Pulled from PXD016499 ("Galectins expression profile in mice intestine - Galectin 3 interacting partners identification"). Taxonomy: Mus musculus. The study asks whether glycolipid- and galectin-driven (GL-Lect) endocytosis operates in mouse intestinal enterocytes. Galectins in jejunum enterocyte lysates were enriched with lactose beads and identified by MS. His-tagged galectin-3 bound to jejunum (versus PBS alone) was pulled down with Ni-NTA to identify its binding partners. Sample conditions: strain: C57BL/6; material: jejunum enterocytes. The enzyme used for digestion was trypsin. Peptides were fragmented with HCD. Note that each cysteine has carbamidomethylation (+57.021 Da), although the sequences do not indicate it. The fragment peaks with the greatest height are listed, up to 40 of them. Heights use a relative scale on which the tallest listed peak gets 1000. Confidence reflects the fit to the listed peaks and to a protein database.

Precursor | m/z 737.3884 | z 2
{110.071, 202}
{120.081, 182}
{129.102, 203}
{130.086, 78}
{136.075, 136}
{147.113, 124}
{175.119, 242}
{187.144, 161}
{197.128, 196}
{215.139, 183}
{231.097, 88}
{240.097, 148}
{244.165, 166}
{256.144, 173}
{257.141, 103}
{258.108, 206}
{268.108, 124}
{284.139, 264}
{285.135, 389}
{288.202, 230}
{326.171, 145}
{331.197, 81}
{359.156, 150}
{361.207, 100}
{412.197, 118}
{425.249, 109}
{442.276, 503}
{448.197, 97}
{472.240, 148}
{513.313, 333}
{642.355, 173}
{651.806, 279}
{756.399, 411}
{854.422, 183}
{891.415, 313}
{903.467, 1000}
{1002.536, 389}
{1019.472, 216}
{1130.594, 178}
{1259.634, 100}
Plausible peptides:
#1 LTEQVFNEAPGIR	almost certain
Mass error: -0.1 ppm; Intensity explained: 61%; Species: Mus musculus; Stretches of unproven order: L1-T2, P10-G11
Peak identities: 903.467 (y8+); 442.276 (y4+); 756.399 (y7+); 1002.536 (y9+); 513.313 (y5+); 175.119 (y1+); 288.202 (y2+); 258.108 (int(EQ)); 197.128 (b2-H2O+); 215.139 (b2+); 120.081 (immonium F); 1130.594 (y10+); 642.355 (y6+); 187.144 (a2+); 359.156 (int(TEQ)); 472.240 (b4+); 240.097 (int(EQ-H2O)); 326.171 (b3-H2O+); 425.249 (y4-NH3+); 1259.634 (y11+); 231.097 (int(TE))